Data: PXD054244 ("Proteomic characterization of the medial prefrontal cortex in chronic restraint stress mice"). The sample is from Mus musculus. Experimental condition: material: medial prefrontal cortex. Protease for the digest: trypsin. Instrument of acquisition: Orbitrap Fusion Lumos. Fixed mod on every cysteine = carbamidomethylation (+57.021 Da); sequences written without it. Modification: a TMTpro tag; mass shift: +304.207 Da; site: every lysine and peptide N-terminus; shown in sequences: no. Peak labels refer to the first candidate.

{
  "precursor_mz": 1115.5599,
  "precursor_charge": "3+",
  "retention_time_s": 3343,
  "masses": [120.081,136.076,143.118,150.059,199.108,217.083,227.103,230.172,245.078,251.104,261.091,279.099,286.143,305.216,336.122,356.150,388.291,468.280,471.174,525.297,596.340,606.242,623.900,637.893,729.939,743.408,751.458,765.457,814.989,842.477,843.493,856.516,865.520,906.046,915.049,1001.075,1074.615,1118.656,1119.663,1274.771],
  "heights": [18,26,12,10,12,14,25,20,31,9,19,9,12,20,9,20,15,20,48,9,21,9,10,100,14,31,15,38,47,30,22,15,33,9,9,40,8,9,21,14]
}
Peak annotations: 120.081 -> F immonium, 136.076 -> Y immonium, 150.059 -> y1, 199.108 -> int PE-CO, 217.083 -> int ED-CO, 227.103 -> int PE, 245.078 -> int ED, 261.091 -> y2-H2O, 279.099 -> y2, 286.143 -> int GLD, 305.216 -> tag ion, 336.122 -> int DYG, 356.150 -> int PEE, 468.280 -> b1, 471.174 -> int PEED, 525.297 -> b2, 596.340 -> b3, 637.893 -> b6++, 729.939 -> b8++, 743.408 -> b4, 765.457 -> b9++, 814.989 -> b10++, 842.477 -> b5, 856.516 -> b11-H2O++, 865.520 -> b11++, 906.046 -> b12-H2O++, 915.049 -> b12++, 1001.075 -> b14++, 1074.615 -> b15++, 1274.771 -> b6
Assignment: YGAFVKPSAVTVGDFPEEDYGLDEM
ID confidence: 0.99
Mods: only the fixed ones
Error: +3.7 ppm
Cleavages seen: 15 of 24
Protein match: Tubulin-folding cofactor B (Tbcb, Q9D1E6)
Residues: 220-244
Residues whose order the peaks leave open: P7-S8, G13-D14, P16-D23